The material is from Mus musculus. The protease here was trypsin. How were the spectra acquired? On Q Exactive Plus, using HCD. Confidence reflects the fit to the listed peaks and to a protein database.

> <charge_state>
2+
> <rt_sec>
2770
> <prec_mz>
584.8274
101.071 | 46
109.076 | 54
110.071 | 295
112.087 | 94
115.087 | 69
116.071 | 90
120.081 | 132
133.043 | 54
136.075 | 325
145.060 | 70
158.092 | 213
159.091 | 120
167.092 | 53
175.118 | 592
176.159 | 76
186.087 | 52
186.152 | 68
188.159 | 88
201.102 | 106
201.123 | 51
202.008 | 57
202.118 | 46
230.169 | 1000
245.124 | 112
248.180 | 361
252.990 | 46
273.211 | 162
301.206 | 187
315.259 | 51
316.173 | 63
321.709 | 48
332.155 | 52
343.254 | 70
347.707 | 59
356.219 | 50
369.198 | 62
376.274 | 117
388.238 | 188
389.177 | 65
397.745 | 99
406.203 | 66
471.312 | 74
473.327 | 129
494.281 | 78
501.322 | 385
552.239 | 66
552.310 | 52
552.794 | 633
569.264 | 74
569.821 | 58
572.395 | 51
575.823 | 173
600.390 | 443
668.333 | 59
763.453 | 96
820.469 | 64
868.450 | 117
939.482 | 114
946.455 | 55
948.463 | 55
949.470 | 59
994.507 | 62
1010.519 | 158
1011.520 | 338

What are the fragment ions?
[(230.169, "whole tag"), (175.118, "y1"), (600.390, "b4"), (501.322, "b3"), (136.075, "imm Y"), (158.092, "y1-17"), (388.238, "b2"), (301.206, "b1"), (575.823, "precursor-18^2"), (273.211, "a1"), (473.327, "a3"), (868.450, "y8"), (245.124, "y2-17"), (763.453, "b5"), (112.087, "imm R-17"), (569.264, "y5"), (406.203, "y4"), (552.239, "y5-17"), (389.177, "y4-17"), (820.469, "b6"), (668.333, "y6"), (332.155, "y3-17"), (572.395, "a4")]

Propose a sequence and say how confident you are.
(tmt)-ASLVYGSSR
Confidence: confident, 99%